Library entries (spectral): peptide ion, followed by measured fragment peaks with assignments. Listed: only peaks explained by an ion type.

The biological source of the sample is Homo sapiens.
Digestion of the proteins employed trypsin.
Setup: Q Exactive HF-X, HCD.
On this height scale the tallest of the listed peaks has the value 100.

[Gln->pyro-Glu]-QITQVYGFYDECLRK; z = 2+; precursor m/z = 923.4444
```
129.102 [100] y1-H2O+
130.086 [39] y1-NH3+
136.076 [68] imm Y
147.112 [27] y1+
197.127 [13] a2+
308.159 [12] b3-H2O+
326.170 [31] b3+
343.195 [18] internal ITQ
436.216 [23] b4-H2O+
454.229 [58] b4+
525.302 [15] a5+
536.276 [10] b5-NH3+
553.300 [38] b5+
648.349 [15] y5+
763.367 [14] y6+
926.429 [20] y7+
1073.498 [15] y8+
1130.523 [62] y9+
1293.593 [64] y10+
1392.670 [19] y11+
```
Conf.: confident, 99%

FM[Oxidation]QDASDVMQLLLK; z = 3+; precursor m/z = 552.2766
```
120.081 [46] imm F
129.102 [39] y1-H2O+
130.086 [26] y1-NH3+
147.113 [49] y1+
260.197 [38] y2+
295.111 [28] b2+
355.235 [15] internal QLL
373.190 [29] internal MQL
373.281 [22] y3+
423.168 [24] b3+
486.274 [18] internal MQLL
486.365 [29] y4+
538.196 [51] b4+
609.231 [27] b5+
614.424 [48] y5+
745.465 [100] y6+
811.290 [38] b7+
844.534 [11] y7+
910.355 [14] b8+
```
Conf.: confident, 99%

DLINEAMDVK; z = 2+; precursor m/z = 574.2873
```
84.045 [3] imm E-H2O
84.081 [4] imm K-NH3
86.097 [100] imm L/I
87.056 [20] imm N
88.040 [4] a1+
102.055 [3] imm E
129.102 [6] y1-H2O+
130.086 [2] y1-NH3+
147.113 [3] y1+
201.123 [16] a2+
229.118 [11] b2+
246.181 [3] y2+
342.202 [18] b3+
563.287 [2] y5+
806.370 [6] y7+
919.455 [3] y8+
```
Conf.: confident, 99%